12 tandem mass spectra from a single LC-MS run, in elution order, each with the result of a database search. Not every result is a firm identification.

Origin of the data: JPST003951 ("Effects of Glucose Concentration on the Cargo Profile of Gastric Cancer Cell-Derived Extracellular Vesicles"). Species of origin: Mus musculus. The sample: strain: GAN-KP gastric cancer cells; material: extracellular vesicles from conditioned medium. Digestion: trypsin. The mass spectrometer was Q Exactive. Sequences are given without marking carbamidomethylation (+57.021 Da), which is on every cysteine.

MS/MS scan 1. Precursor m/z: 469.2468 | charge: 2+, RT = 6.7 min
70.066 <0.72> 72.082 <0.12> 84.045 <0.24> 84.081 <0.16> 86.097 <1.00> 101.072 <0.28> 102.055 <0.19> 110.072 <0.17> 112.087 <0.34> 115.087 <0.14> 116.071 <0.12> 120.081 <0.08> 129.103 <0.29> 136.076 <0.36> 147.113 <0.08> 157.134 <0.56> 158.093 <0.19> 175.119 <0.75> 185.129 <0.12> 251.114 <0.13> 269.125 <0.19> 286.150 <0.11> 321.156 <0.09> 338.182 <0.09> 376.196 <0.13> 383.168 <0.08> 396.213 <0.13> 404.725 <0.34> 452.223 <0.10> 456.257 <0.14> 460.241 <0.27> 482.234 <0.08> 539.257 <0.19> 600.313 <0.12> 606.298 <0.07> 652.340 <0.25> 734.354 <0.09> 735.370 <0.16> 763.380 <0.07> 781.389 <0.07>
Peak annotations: y1 at 175.119, y2 at 338.182, y3 at 452.223, y4 at 539.257, y5 at 652.340, y6++ at 404.725, b2 at 286.150, b5 at 600.313, b6 at 763.380, y1-NH3 at 158.093, y2-NH3 at 321.156, y6-NH3++ at 396.213, b2-NH3 at 269.125, a1 at 102.055, parent-H2O++ at 460.241, immonium E-H2O at 84.045, immonium L/I at 86.097, immonium R-NH3 at 112.087, immonium Y at 136.076
Top hit: ERLSNYR [99%]
Explained intensity: 57%
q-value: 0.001
Precursor neutral mass: 936.479 Da
Order not shown by the fragments: none

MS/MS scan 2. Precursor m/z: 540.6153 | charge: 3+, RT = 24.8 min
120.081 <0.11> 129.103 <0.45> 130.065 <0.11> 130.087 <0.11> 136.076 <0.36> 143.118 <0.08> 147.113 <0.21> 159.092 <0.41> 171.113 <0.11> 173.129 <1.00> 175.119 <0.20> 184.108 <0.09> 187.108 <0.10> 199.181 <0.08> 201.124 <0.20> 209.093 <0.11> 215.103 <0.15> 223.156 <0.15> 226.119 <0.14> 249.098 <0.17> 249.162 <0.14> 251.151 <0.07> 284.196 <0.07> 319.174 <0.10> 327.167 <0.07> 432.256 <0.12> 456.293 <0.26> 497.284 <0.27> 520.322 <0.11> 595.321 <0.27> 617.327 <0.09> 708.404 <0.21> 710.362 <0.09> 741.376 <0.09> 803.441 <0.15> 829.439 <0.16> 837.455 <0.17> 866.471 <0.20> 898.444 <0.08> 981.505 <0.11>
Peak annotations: y1 at 147.113, y11++ at 617.327, y12++ at 710.362, b2 at 201.124, y1-H2O at 129.103, y1-NH3 at 130.087, a2 at 173.129, immonium W at 159.092
Top hit: TVWSTADDKEQLVK [60%] / none of these [40%]
Precursor neutral mass: 1618.824 Da

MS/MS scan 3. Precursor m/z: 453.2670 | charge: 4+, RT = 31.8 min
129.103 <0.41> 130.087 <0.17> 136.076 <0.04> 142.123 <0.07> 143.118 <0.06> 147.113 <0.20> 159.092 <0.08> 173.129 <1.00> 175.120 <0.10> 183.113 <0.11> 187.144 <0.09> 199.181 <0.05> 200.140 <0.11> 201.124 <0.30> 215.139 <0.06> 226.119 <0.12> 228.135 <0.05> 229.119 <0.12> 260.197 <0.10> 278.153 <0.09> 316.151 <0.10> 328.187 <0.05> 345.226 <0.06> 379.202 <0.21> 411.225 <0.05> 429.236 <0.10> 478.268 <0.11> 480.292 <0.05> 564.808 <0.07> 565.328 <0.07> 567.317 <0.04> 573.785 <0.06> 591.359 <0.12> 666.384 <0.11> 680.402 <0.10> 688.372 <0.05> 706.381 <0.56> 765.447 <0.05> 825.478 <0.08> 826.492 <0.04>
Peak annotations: y1 at 147.113, y2 at 260.197, y3++ at 187.144, y7 at 825.478, b2 at 215.139, b8++ at 429.236, y1-H2O at 129.103, y1-NH3 at 130.087
Top hit: LTTDKANIKDLSHILK [90%]
Explained intensity: 22%
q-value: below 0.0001
Precursor neutral mass: 1809.039 Da
Order not shown by the fragments: L1-T2, T3-I8, D10-H13

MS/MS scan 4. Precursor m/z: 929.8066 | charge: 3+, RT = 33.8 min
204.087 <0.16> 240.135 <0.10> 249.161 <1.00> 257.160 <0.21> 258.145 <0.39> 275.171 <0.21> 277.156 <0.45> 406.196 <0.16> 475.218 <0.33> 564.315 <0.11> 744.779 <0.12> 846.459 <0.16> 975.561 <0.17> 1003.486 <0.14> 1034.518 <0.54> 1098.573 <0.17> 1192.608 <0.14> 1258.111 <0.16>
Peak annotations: y2 at 275.171, y7 at 846.459, y17++ at 1034.518, y18++ at 1098.573, b2 at 277.156, b3 at 406.196, y2-H2O at 257.160, y2-NH3 at 258.145, b4-H2O at 475.218, a2 at 249.161
Top hit: YLESVKPFANEDEYKKTEEIVQK [90%]
Explained intensity: 77%
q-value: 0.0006
Precursor neutral mass: 2786.398 Da
Order not shown by the fragments: Y1-L2, S4-V5, P7-K16, T17-V21, Q22-K23

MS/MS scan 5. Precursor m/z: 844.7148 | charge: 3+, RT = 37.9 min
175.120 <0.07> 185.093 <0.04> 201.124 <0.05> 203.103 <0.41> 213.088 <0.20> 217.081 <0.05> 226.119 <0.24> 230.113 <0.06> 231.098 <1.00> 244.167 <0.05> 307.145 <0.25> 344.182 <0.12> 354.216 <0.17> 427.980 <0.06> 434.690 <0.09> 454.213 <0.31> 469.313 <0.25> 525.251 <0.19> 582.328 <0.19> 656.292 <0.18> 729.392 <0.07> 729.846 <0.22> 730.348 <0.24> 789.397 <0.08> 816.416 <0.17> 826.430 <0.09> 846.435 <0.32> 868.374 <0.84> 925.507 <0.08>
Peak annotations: y2 at 307.145, y3 at 454.213, y4 at 525.251, y5 at 656.292, y7 at 868.374, y7++ at 434.690, b2 at 231.098, b3 at 344.182, b7 at 826.430, b8 at 925.507, b2-H2O at 213.088, a2 at 203.103, internal-DT at 217.081, internal-PQ at 226.119, internal-PQK at 354.216, internal-PQKEV at 582.328, internal-PQKEVF at 729.392
Top hit: TELPQKEVFSSSDTDPDMAFCK [90%]
Explained intensity: 73%
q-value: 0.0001
Precursor neutral mass: 2531.123 Da
Order not shown by the fragments: T1-E2, P4-E7, F9-D15, P16-D17, C21-K22

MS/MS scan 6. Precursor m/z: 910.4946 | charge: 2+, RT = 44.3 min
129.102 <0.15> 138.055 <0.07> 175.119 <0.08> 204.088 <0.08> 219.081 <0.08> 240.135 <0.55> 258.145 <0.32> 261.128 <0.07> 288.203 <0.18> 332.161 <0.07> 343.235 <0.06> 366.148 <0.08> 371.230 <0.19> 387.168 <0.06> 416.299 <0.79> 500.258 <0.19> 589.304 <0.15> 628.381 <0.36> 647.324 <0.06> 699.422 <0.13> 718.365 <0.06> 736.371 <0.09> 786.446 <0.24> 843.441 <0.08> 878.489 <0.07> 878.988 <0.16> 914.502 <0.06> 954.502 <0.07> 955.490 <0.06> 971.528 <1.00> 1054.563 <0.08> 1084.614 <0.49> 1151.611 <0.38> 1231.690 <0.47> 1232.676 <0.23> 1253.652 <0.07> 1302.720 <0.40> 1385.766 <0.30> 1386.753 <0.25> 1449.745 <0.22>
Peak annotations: y3 at 416.299, y5 at 628.381, y6 at 699.422, y7 at 786.446, y8 at 914.502, y9 at 971.528, y10 at 1084.614, y11 at 1231.690, y12 at 1302.720, y13 at 1449.745, b3 at 258.145, b4 at 371.230, b6 at 589.304, b7 at 736.371, y1-H2O at 129.102, y9-NH3 at 954.502, b3-H2O at 240.135, b5-H2O at 500.258, b7-H2O at 718.365, a4 at 343.235, parent-CH4SO++ at 878.489, internal-M[+15.9949]A at 219.081, internal-IM[+15.9949] at 261.128, internal-M[+15.9949]AF at 366.148
Top hit: ASVIM[+15.9949]AFIGQSAPDIRK [99%]
Explained intensity: 74%
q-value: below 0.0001
Precursor neutral mass: 1818.975 Da
Order not shown by the fragments: A1-V3, P13-D14, I15-K17

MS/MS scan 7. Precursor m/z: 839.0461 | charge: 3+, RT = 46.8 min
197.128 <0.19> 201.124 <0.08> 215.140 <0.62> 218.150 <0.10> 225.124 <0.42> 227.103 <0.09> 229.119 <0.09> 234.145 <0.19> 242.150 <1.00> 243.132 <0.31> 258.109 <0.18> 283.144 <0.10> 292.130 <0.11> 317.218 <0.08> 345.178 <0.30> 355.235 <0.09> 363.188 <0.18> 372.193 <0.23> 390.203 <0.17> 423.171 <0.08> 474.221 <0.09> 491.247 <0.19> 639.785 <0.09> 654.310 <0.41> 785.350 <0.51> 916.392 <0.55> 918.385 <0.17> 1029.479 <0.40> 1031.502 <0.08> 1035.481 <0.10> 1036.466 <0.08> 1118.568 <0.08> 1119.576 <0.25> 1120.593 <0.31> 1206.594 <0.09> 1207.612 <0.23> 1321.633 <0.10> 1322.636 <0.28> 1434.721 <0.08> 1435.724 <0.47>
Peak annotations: y2 at 234.145, y3 at 363.188, y4 at 491.247, y5 at 654.310, y6 at 785.350, y7 at 916.392, y8 at 1029.479, b2 at 243.132, b3 at 390.203, y3-H2O at 345.178, y4-NH3 at 474.221, b2-H2O at 225.124, b3-H2O at 372.193, b9-H2O at 1035.481, b9-NH3 at 1036.466, a2 at 215.140, internal-QE at 258.109, internal-YQ at 292.130, internal-MYQ at 423.171
Top hit: ELFYKADGESCSVLMMYQESK [90%]
Explained intensity: 56%
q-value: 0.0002
Precursor neutral mass: 2514.116 Da
Order not shown by the fragments: E1-L2, Y4-V13, S20-K21

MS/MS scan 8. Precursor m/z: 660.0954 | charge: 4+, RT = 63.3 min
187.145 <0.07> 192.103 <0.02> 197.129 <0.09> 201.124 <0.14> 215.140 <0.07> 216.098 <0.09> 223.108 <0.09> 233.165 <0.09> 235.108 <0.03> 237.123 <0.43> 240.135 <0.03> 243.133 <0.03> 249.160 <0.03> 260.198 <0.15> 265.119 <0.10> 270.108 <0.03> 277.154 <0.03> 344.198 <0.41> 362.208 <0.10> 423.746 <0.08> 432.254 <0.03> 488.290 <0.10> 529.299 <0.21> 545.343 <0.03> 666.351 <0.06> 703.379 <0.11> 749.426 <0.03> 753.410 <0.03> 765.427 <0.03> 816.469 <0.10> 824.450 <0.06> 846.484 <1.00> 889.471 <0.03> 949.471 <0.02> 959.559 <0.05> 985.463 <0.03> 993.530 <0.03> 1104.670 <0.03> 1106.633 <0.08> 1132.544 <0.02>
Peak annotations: y2 at 260.198, y5 at 529.299, y7 at 765.427, y9 at 993.530, b2 at 265.119, y8-H2O at 846.484, y8-H2O++ at 423.746, a2 at 237.123, internal-TV at 201.124, internal-LE-CO at 215.140, internal-LE at 243.133, internal-YL-CO at 249.160, internal-PGD at 270.108, internal-YL at 277.154
Top hit: TYTVYLELEKDFAAEVVHPGDLK [90%]
Explained intensity: 56%
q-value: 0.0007
Precursor neutral mass: 2636.352 Da
Order not shown by the fragments: T1-Y2, T3-A14, E15-V16, V17-H18, P19-D21, L22-K23

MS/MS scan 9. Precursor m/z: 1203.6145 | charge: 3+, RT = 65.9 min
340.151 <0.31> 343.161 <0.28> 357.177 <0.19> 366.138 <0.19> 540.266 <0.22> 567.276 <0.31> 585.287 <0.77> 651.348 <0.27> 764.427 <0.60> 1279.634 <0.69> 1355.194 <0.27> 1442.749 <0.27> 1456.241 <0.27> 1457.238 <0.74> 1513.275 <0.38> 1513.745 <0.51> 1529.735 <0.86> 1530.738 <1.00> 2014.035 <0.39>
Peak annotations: y5 at 651.348, y6 at 764.427, y10 at 1279.634, y12 at 1529.735, y25++ at 1456.241, b5 at 585.287, b3-H2O at 340.151, b5-H2O at 567.276, internal-DQV at 343.161, internal-IDQ at 357.177, y12 isotope at 1530.738
Top hit: EIDQVLGEGPITSEKIEQLSYCQQVLFETVR [60%] / none of these [40%]
Precursor neutral mass: 3607.822 Da

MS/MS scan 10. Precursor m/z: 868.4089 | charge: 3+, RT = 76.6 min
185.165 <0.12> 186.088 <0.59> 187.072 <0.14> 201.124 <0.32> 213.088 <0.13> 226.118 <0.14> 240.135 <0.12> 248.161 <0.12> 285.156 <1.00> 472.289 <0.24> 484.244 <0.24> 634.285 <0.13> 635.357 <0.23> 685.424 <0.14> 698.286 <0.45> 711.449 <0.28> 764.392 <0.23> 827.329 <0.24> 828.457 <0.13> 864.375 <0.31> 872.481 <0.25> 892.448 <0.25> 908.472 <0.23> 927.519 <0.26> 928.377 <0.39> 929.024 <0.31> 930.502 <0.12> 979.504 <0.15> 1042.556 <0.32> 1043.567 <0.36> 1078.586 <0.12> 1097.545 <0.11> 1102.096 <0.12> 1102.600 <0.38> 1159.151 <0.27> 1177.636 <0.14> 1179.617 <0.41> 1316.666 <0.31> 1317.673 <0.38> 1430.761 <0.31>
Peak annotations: y2 at 248.161, y6 at 698.286, y7 at 827.329, y8 at 928.377, b9 at 930.502, y6-CH4SO at 634.285, y8-CH4SO at 864.375
Top hit: YGLPDSLAILSEMGEVTEGMM[+15.9949]DTK [50%] / YGLPDSLAILSEMGEVTEGM[+15.9949]MDTK [40%]
Localization is not certain.
Precursor neutral mass: 2602.205 Da
Likely also present: QLDALAQQIATLCATLQEYPSIR, charge 3, m/z 868.46; its peaks: y4 at 472.289, y5 at 635.357, y6 at 764.392, y7 at 892.448

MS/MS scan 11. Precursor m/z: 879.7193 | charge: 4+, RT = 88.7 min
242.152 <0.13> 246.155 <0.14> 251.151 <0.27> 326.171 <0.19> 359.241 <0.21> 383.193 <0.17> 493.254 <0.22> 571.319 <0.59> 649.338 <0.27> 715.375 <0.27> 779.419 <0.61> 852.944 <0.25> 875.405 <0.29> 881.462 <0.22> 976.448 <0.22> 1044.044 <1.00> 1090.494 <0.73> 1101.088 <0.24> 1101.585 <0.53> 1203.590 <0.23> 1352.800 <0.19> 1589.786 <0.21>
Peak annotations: y2 at 246.155, y3 at 359.241, y5 at 571.319, y7 at 715.375, y8 at 875.405, y9 at 976.448, y10 at 1090.494, y11 at 1203.590, b2 at 251.151, b4 at 493.254, b12++ at 649.338, b14++ at 779.419, b15++ at 852.944, b16++ at 881.462, b19++ at 1044.044, y20-H2O++ at 1101.088, y20-NH3++ at 1101.585, internal-IQ at 242.152, internal-PLD at 326.171, internal-GPLD at 383.193
Top hit: HIQNPSAAELVHFLFGPLDLIINTCGSPDIAR [90%]
Explained intensity: 94%
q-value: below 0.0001
Precursor neutral mass: 3514.848 Da
Order not shown by the fragments: H1-I2, Q3-N4, P5-H12, F13-L14, P17-D19, G26-S27, P28-D29, A31-R32

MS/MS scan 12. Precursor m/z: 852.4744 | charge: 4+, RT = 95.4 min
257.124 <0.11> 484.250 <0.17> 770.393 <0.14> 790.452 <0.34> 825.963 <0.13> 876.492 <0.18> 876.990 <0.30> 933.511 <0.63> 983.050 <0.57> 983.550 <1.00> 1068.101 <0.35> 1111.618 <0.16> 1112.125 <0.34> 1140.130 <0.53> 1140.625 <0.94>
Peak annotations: y14++ at 790.452, y15++ at 825.963, y16++ at 876.492, y18++ at 983.050, y20++ at 1068.101, y21++ at 1111.618, y22++ at 1140.130, b5 at 484.250, internal-QQ at 257.124, y16++ isotope at 876.990, y18++ isotope at 983.550, y21++ isotope at 1112.125, y22++ isotope at 1140.625
Top hit: AGVQQPVYATIGSGIVNTAFTVVSLFVVERAGR [90%]
Explained intensity: 87%
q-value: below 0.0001
Precursor neutral mass: 3405.868 Da
Order not shown by the fragments: A1-Q5, P6-I11, G14-I15, V16-N17, F20-R33